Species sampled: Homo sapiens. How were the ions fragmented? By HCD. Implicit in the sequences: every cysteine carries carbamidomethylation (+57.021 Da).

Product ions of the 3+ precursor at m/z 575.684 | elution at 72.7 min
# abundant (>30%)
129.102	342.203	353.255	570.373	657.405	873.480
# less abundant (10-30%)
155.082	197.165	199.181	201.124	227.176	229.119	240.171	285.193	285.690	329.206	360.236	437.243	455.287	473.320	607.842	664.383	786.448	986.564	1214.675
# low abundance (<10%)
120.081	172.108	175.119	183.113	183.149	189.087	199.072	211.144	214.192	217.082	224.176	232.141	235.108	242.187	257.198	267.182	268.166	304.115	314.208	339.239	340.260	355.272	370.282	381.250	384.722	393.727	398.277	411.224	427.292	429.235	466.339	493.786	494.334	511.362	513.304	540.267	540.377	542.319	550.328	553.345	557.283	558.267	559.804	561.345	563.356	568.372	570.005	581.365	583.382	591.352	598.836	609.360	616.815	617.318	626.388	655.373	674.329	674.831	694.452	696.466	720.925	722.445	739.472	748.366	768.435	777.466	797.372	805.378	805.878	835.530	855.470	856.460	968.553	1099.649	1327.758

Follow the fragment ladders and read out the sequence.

The 3+ precursor at m/z 575.684 corresponds to a neutral mass of 1724.030 Da.

y ions read from the C-terminal end; the starting point is water plus a proton (19.018):
y1 175.119: +156.101 = R
y2 232.141: +57.022 = G
y3 360.236: +128.095 = K
y4 473.320: +113.084 = L/I
y5 570.373: +97.053 = P
y6 657.405: +87.032 = S
y7 786.448: +129.043 = E
y8 873.480: +87.032 = S
y9 986.564: +113.084 = L/I
y10 1099.649: +113.085 = L/I
y11 1214.675: +115.026 = D
y12 1327.758: +113.083 = L/I
Taking the last y ion from MH+ leaves 397.28 = a gap of unknown composition

Here is the b series, read from the N-terminus and starting from a proton (1.007):
b1 172.108: +171.101 = K with the terminal +43.01
b2 285.193: +113.085 = L/I
b3 398.277: +113.084 = L/I
b4 511.362: +113.085 = L/I
b5 626.388: +115.026 = D
b6 739.472: +113.084 = L/I

Match: (+43.01)-KIILDLISESPIKGR, calculated mass 1724.020 Da. Telling L from I takes more than these masses.

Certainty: 99%
Fragment matches: 172.11: b1 | 175.12: y1 | 183.11: internal-IS-18 | 183.15: internal-PI-28 | 189.09: internal-SE-28 | 199.07: internal-SE-18 | 199.18: internal-II-28 | 201.12: internal-IS | 211.14: internal-PI | 214.19: internal-IK-28 | 217.08: internal-SE | 227.18: internal-II | 229.12: internal-LD | 232.14: y2 | 242.19: internal-IK | 257.20: a2 | 267.18: b2-18 | 268.17: b2-17 | 285.19: b2 | 285.69: y5^2 | 304.12: internal-SES | 314.21: internal-LIS | 329.21: y6^2 | 339.24: internal-PIK | 340.26: internal-IIL | 342.20: internal-ILD | 360.24: y3 | 370.28: a3 | 381.25: b3-17 | 384.72: y7-18^2 | 393.73: y7^2 | 398.28: b3 | 429.24: internal-DLIS | 437.24: y8^2 | 455.29: internal-IILD | 473.32: y4 | 493.79: y9^2 | 494.33: b4-17 | 511.36: b4 | 550.33: y10^2 | 553.35: y5-17 | 570.01: p-17^3 | 570.37: y5 | 598.84: y11-18^2 | 607.84: y11^2 | 609.36: b5-17 | 626.39: b5 | 655.37: y12-18^2 | 657.41: y6 | 664.38: y12^2 | 720.93: y13^2 | 722.45: b6-17 | 739.47: b6 | 768.44: y7-18 | 777.47: y14^2 | 786.45: y7 | 835.53: b7-17 | 855.47: y8-18 | 856.46: y8-17 | 873.48: y8 | 968.55: y9-18 | 986.56: y9 | 1099.65: y10 | 1214.68: y11 | 1327.76: y12